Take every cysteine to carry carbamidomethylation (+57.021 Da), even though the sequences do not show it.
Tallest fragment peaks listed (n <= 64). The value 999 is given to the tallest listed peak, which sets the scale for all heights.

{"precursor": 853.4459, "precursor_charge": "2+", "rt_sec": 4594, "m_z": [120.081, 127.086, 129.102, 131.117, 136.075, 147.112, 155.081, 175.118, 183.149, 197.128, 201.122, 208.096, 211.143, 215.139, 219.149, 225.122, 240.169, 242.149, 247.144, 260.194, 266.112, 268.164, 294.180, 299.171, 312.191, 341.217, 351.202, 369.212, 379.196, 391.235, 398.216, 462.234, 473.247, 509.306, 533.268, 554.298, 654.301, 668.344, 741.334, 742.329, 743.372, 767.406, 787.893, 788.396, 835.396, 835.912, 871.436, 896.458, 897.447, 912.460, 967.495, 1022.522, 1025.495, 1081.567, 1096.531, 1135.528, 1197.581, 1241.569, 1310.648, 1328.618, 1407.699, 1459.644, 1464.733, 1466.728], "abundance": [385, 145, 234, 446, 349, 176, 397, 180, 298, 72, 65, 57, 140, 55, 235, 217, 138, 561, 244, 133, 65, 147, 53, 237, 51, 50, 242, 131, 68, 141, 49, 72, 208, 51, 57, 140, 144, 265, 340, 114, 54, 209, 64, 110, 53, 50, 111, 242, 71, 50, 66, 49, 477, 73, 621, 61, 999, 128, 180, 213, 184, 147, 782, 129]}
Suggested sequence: LQGPITAEEVNYMLK - confident, 99%
PTMs: none; Chemical formula: C76H124N18O24S; Precursor error: +0.9 ppm; Protein: Glycerol-3-phosphate dehydrogenase [NAD(+)] (A0A7M7H7T6)
Marked peaks: 1197.581 [y10], 1464.733 [y13], 1096.531 [y9], 242.149 [b2], 1025.495 [y8], 155.081 [int GP], 136.075 [imm Y], 183.149 [int PI-CO], 668.344 [y5], 896.458 [y7], 299.171 [b3], 129.102 [y1-H2O], 225.122 [b2-NH3], 767.406 [y6], 1407.699 [y12], 1310.648 [y11], 147.112 [y1], 268.164 [int GPI], 127.086 [int GP-CO], 391.235 [y3], 211.143 [int PI], 554.298 [y4], 260.194 [y2], 369.212 [int GPIT], 788.396 [y14-NH3²⁺], 197.128 [int IT-H2O], 379.196 [b4-NH3], 787.893 [y14-H2O²⁺], 215.139 [int IT], 294.180 [int PIT-H2O], 509.306 [b5], 312.191 [int PIT]
Another precursor seems to contribute: VFMSCNLISGMYQR [z=2] - 175.118 [y1], 247.144 [b2], 654.301 [y5], 741.334 [y6], 967.495 [y8], 1241.569 [y10], 1459.644 [y12]

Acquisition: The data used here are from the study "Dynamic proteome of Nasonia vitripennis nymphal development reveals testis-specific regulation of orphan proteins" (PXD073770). Organism(s): Nasonia vitripennis. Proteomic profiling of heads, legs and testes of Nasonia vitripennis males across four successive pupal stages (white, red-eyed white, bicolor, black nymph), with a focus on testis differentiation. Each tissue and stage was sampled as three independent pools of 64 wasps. Proteolysis: trypsin. What were the spectra measured on? Q Exactive HF.